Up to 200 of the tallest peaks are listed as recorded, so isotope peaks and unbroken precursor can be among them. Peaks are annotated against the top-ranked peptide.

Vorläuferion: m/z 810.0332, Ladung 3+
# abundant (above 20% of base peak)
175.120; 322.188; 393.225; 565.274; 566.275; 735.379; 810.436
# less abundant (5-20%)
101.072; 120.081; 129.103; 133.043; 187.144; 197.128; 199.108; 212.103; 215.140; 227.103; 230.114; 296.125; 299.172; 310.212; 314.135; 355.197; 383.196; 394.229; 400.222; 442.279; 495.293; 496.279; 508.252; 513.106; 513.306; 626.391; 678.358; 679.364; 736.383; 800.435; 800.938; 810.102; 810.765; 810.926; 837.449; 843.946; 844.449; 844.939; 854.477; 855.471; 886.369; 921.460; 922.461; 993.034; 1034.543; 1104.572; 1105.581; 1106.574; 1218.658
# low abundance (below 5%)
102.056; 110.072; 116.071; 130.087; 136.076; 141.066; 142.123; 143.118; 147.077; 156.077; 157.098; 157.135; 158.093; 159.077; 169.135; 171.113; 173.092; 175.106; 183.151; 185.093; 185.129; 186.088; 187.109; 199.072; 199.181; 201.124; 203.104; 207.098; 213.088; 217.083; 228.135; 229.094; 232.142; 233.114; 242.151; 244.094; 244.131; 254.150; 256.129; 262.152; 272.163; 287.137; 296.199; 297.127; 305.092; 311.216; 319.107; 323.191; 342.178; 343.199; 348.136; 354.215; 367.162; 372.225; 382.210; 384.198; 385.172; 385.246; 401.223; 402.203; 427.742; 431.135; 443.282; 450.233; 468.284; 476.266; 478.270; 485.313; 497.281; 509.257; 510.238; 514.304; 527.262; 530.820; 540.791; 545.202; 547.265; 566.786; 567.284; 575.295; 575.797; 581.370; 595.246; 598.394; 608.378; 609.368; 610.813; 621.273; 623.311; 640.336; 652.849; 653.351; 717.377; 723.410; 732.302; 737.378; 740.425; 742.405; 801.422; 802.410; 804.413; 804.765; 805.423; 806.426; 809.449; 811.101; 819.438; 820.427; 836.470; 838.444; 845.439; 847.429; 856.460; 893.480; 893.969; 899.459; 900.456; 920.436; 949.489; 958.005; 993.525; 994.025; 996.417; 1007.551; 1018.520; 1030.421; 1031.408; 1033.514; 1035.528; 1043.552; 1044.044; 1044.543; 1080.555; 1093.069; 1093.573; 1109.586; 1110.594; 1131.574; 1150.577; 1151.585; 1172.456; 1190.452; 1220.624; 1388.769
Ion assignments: 175.120 y1 +R, 322.188 y2 +F, 393.225 y3 +A, 508.252 y4 +D, 565.274 y5 +G, 678.358 y6 +L, 735.379 y7 +G, 886.369 y8 +C[+47.9847], 1030.421 y10 +GS, 1190.452 y11 +C[+57.0215], 215.140 b2 +LT, 385.246 b4 +LG, 513.306 b5 +Q, 626.391 b6 +I, 740.425 b7 +N, 854.477 b8 +N, 158.093 y1-NH3, 547.265 y5-H2O, 717.377 y7-H2O, 1172.456 y11-H2O, 197.128 b2-H2O, 310.212 b3-H2O, 495.293 b5-H2O, 496.279 b5-NH3, 608.378 b6-H2O, 609.368 b6-NH3, 723.410 b7-NH3, 836.470 b8-H2O, 837.449 b8-NH3, 1150.577 b11-NH3, 1220.624 b12-H2O, 187.144 a2, 485.313 a5, 598.394 a6, 141.066 int(SA-H2O), 143.118 int(LG-CO), 159.077 int(SA), 171.113 int(LG), 186.088 int(GQ), 199.072 int(ES-H2O), 199.108 int(PE-CO), 212.103 int(NP), 217.083 int(ES), 227.103 int(PE), 228.135 int(IN), 229.094 int(NN), 242.151 int(QI), 244.094 int(GDA), 254.150 int(TLG-H2O), 272.163 int(TLG), 296.125 int(PES-H2O), 299.172 int(LGQ), 305.092 int(C[+57.0215]GS), 314.135 int(PES), 319.107 int(SAC[+57.0215]), 342.178 int(INN), 385.172 int(PESA), 400.222 int(TLGQ), 545.202 int(PESAC[+57.0215]), 101.072 imm(Q), 102.056 imm(E), 120.081 imm(F), 133.043 imm(C(cam)), 297.127 int(PES-H2O) isotope, 311.216 b3-H2O isotope, 323.191 y2 isotope, 394.229 y3 isotope, 401.223 int(TLGQ) isotope, 497.281 b5-NH3 isotope, 509.257 y4 isotope, 566.275 y5 isotope, 567.284 y5 2nd isotope, 679.364 y6 isotope, 736.383 y7 isotope, 1151.585 b11-NH3 isotope
Top candidate: LTLGQINNPESAC[+57.0215]GSC[+47.9847]GLGDAFR
Posterior probability: 0.90
Monoisotopic mass: 2427.0795 Da | Precursor error: -0.7 ppm | Intensity explained: 58% | Bonds covered: 16 of 22 | Protein match: Anamorsin homolog (Mp_5g14280, A0AAF6BI97) | Observed mass: 2427.078 Da | Stretches of unproven order: L1-T2, L3-G4, P9-A12, G14-S15

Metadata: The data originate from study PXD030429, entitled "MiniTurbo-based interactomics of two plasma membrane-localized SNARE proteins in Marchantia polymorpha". The sample analysed here came from Marchantia polymorpha. Peptides were generated by digestion with trypsin. Acquired on Q Exactive with HCD.